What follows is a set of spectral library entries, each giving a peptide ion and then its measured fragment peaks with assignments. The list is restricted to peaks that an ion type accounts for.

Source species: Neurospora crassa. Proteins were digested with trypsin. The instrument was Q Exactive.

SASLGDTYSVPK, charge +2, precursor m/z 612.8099
129.1030 = 883 "y_1-H2O"
130.0860 = 145 "y_1-NH3"
131.0820 = 776 "a_2"
136.0760 = 403 "immonium Y"
143.1180 = 43 "internal LG-CO"
147.1130 = 362 "y_1"
159.0770 = 631 "b_2"
169.1340 = 434 "internal VP-CO"
171.1130 = 107 "internal LG"
173.1290 = 651 "internal SL-CO"
183.1130 = 43 "internal SL-H2O"
187.1080 = 50 "internal SV"
197.1290 = 247 "internal VP"
201.1240 = 146 "internal SL"
226.1550 = 342 "y_2-H2O"
228.0980 = 518 "b_3-H2O"
237.1230 = 54 "internal TY-CO"
240.1340 = 67 "internal SLG-H2O"
244.1660 = 1000 "y_2"
246.1090 = 368 "b_3"
258.1450 = 61 "internal SLG"
265.1180 = 50 "internal TY"
274.1030 = 45 "internal GDT"
341.1870 = 59 "b_4-H2O"
343.2350 = 51 "y_3"
430.2660 = 61 "y_4"
593.3320 = 44 "y_5"
694.3720 = 54 "y_6"
866.4240 = 336 "y_8"
How sure: confident, 99%

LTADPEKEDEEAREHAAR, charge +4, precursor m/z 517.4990
102.0550 = 235 "immonium E"
110.0720 = 1000 "immonium H"
145.0970 = 124 "internal TA-CO"
158.0920 = 68 "y_1-NH3"
173.0920 = 100 "internal TA"
175.1200 = 791 "y_1"
187.1440 = 737 "a_2"
197.1290 = 229 "b_2-H2O"
199.1080 = 343 "internal PE-CO"
215.1390 = 133 "b_2"
227.1020 = 211 "internal PE"
249.0980 = 80 "internal EH-H2O"
267.1090 = 218 "internal EH"
405.7210 = 412 "y_7^2+"
534.7600 = 298 "y_9^2+"
556.2650 = 502 "y_14^3+"
592.2770 = 107 "y_10^2+"
656.8000 = 434 "y_11^2+"
720.8470 = 636 "y_12^2+"
776.8540 = 104 "y_13-NH3^2+"
785.3630 = 358 "y_13^2+"
833.8930 = 392 "y_14^2+"
How sure: confident, 99%

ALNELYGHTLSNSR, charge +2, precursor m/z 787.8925
110.0720 = 805 "immonium H"
136.0760 = 237 "immonium Y"
157.1340 = 409 "a_2"
175.1200 = 539 "y_1"
185.1290 = 366 "b_2"
299.1720 = 309 "b_3"
352.1980 = 719 "internal HTL"
357.1770 = 322 "internal LNE"
398.7060 = 94 "y_7-H2O^2+"
400.2190 = 183 "a_4"
428.2120 = 299 "b_4"
463.2250 = 211 "y_4"
576.3060 = 180 "y_5"
677.3580 = 356 "y_6"
814.4190 = 418 "y_7"
854.4220 = 86 "y_8-NH3"
871.4410 = 1000 "y_8"
1034.5040 = 983 "y_9"
How sure: fairly confident, 90%

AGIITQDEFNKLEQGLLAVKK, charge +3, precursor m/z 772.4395
101.0720 = 114 "a_2"
102.0560 = 57 "immonium E"
120.0810 = 237 "immonium F"
129.0660 = 94 "b_2"
129.1030 = 1000 "y_1-H2O"
130.0860 = 106 "y_1-NH3"
143.1180 = 139 "internal GI-CO"
147.1130 = 260 "y_1"
171.1130 = 77 "internal GI"
185.1290 = 50 "internal LA"
186.0880 = 80 "internal QG"
187.1440 = 99 "internal IT-CO"
197.1290 = 156 "internal IT-H2O"
199.1810 = 137 "internal II-CO"
212.1030 = 50 "internal TQ-H2O"
214.1550 = 115 "a_3"
215.1400 = 140 "internal IT"
227.1760 = 52 "internal II"
228.1720 = 123 "internal VK"
230.1140 = 161 "internal TQ"
242.1500 = 781 "b_3"
245.0770 = 73 "internal DE"
257.1970 = 94 "y_2-H2O"
258.1820 = 56 "y_2-NH3"
262.1190 = 73 "internal FN"
275.2080 = 349 "y_2"
284.1980 = 84 "internal GII"
299.1720 = 50 "internal QGL"
325.1890 = 100 "internal ITQ-H2O"
327.2390 = 144 "a_4"
343.1970 = 62 "internal ITQ"
345.1410 = 97 "internal TQD"
355.2350 = 137 "b_4"
373.1370 = 51 "internal QDE"
374.2760 = 114 "y_3"
445.3140 = 170 "y_4"
456.2820 = 49 "b_5"
474.1830 = 76 "internal TQDE"
558.3990 = 110 "y_5"
728.5020 = 142 "y_7"
808.9670 = 74 "y_14^2+"
856.5550 = 72 "y_8"
866.4830 = 90 "y_15^2+"
921.9980 = 67 "y_16-NH3^2+"
958.4570 = 59 "b_9-NH3"
981.0400 = 122 "y_17^2+"
981.5430 = 171 "y_17^2+ 13C"
985.6050 = 164 "y_9"
1098.6949 = 148 "y_10"
How sure: confident, 99%